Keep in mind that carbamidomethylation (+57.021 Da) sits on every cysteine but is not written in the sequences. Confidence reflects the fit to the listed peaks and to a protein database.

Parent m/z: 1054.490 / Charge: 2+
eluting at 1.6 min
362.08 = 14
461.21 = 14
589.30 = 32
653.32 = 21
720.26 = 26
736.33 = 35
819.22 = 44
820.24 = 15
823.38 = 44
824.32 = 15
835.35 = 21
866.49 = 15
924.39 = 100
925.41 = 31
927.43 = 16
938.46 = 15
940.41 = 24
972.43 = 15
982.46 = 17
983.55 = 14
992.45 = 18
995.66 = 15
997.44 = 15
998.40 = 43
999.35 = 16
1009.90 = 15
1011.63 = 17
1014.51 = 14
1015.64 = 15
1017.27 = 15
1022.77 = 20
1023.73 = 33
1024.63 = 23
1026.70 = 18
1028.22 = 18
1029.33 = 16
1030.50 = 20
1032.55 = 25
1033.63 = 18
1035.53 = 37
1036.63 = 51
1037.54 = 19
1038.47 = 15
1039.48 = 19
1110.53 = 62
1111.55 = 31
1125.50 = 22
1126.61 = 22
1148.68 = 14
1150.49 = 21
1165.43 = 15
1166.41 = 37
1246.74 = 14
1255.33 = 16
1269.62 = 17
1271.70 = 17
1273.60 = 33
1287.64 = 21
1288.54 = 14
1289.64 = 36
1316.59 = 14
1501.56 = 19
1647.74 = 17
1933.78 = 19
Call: (+27.99)-EYGVGSDVYSVTSFTELAR
Probability: 0.35
Observed mass: 2106.965 Da
Ion assignments:
589.30,y5
736.33,y6
823.38,y7
924.39,y8
1023.73,y9
1110.53,y10
1273.60,y11
835.35,b8
998.40,b9
1933.78,b18
1166.41,b11-18
1501.56,b14-18
824.32,y7 iso1
925.41,y8 iso1
999.35,b9 iso1
1024.63,y9 iso1
1111.55,y10 iso1

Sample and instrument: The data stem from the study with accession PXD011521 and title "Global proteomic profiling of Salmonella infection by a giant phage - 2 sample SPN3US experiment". Cleavage enzyme: trypsin. The data come from LTQ Orbitrap Velos. MS2 resolution: low (0.5 m/z tolerance).